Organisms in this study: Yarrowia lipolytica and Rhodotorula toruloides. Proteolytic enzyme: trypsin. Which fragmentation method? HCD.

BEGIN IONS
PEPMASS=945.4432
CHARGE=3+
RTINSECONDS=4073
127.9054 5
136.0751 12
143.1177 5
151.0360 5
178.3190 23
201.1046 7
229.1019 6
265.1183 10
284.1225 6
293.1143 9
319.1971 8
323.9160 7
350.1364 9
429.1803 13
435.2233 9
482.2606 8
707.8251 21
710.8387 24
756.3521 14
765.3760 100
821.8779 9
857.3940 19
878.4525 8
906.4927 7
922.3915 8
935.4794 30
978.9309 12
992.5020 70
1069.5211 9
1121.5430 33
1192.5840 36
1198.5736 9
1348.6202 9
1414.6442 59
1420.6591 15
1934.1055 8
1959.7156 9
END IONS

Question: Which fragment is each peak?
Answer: y(3) (319.1971) | y(4) (482.2606) | y(7) (765.3760) | y(8) (878.4525) | y(9) (935.4794) | y(10) (992.5020) | y(11) (1121.5430) | y(12) (1192.5840) | y(14) (1420.6591) | y(14)²⁺ (710.8387) | b(2) (293.1143) | b(3) (350.1364) | b(9) (1069.5211) | b(10) (1198.5736) | b(12) (1414.6442) | b(12)²⁺ (707.8251) | b(13)²⁺ (756.3521) | b(14)²⁺ (821.8779) | b(15)²⁺ (857.3940) | b(18)²⁺ (978.9309) | a(2) (265.1183) | internal-PM-CO (201.1046) | internal-PM (229.1019) | internal-PAD (284.1225) | internal-PMAE (429.1803) | Imm-Y (136.0751)

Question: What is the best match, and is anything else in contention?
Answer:
1. YEGIQLEHVETN(+0.98)PMAEGGLPADYTAK (0.95)